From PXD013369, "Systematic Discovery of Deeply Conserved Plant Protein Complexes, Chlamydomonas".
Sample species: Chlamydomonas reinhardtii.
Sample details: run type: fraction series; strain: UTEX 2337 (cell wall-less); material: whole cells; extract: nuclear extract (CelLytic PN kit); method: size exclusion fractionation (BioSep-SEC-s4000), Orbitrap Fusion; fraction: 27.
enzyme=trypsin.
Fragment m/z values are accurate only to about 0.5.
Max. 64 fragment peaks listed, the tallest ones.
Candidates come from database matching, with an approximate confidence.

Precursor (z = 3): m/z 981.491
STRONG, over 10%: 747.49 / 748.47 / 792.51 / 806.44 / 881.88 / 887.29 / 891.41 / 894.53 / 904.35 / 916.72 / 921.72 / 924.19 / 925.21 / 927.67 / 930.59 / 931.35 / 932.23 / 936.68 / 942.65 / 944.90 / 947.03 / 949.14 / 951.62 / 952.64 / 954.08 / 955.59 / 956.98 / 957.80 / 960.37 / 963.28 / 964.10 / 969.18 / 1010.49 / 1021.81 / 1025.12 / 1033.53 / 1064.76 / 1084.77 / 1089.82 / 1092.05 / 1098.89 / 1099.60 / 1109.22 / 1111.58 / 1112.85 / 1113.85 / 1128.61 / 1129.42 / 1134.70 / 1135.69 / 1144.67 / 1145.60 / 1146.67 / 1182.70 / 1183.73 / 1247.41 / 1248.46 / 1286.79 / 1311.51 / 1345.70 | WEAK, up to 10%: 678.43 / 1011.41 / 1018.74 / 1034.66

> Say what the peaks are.
y6 (747.49), y7 (894.53), y8 (951.62), y9 (1111.58), y10 (1182.70), y11 (1345.70), b7 (806.44), b16(2+) (916.72), b18(2+) (1025.12), b19(2+) (1098.89), b22(2+) (1247.41), y6+i (748.47), y8+i (952.64), y10+i (1183.73)

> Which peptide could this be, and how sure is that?
KPQYSMAPEEPLLLYAC[+57.0215]GFPSLQFR
ID confidence: 0.99

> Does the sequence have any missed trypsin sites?
Count: 0.

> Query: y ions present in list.
y6, y7, y8, y9, y10 and y11.

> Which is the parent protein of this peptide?
Pseudouridine synthase I TruA alpha/beta domain-containing protein (CHLRE_02g086050v5, A0A2K3E0W3), residues 411 to 435.